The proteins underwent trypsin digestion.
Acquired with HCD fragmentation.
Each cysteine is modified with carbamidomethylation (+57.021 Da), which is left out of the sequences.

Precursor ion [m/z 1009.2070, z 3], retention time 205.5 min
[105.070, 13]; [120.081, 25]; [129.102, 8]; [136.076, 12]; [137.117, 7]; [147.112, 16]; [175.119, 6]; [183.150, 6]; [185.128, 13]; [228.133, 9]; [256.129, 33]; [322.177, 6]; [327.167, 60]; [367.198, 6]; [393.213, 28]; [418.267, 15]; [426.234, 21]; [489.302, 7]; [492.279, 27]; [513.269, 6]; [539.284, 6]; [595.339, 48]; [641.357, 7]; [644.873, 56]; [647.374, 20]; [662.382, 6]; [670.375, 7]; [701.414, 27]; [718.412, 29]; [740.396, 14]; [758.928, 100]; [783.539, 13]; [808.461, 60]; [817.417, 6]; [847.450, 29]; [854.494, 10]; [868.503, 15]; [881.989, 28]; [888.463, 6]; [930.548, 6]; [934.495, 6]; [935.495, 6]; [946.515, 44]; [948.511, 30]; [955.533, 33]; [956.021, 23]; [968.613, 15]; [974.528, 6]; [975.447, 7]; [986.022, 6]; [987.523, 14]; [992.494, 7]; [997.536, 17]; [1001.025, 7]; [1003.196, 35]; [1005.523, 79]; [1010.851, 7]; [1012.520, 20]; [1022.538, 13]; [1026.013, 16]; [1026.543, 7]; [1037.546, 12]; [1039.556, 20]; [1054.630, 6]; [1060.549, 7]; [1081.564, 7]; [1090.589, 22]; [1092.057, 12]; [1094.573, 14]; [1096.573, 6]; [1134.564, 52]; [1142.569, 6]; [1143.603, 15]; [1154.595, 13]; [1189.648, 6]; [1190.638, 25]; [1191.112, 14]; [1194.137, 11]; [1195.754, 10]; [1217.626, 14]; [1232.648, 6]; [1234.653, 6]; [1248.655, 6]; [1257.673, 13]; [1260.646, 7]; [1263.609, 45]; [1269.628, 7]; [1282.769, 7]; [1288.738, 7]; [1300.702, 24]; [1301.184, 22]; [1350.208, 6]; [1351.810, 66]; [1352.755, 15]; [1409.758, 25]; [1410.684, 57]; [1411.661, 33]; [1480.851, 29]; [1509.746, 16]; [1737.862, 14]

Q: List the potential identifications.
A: (ac)-NLAVSQVVHKAVLDVFEEGTEASAATAVK - high

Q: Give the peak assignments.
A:
- 147.112: y1
- 418.267: y4
- 489.302: y5
- 647.374: y7
- 718.412: y8
- 847.450: y9
- 948.511: y10
- 1005.523: y11
- 1134.564: y12
- 1263.609: y13
- 1410.684: y14
- 1509.746: y15
- 1737.862: y17
- 595.339: b11^2
- 1288.738: b12
- 644.873: b12^2
- 701.414: b13^2
- 758.928: b14^2
- 808.461: b15^2
- 881.989: b16^2
- 946.515: b17^2
- 1039.556: b19^2
- 1154.595: b21^2
- 129.102: y1-H2O
- 987.523: y11-H2O
- 1081.564: b20-NH3^2
- 1260.646: b24-NH3^2
- 1003.196: parent-H2O^3
- 185.128: internal LA
- 228.133: internal QV
- 120.081: immonium F

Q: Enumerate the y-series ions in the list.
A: y1, y4, y5, y7, y8, y9, y10, y11, y12, y13, y14, y15 and y17.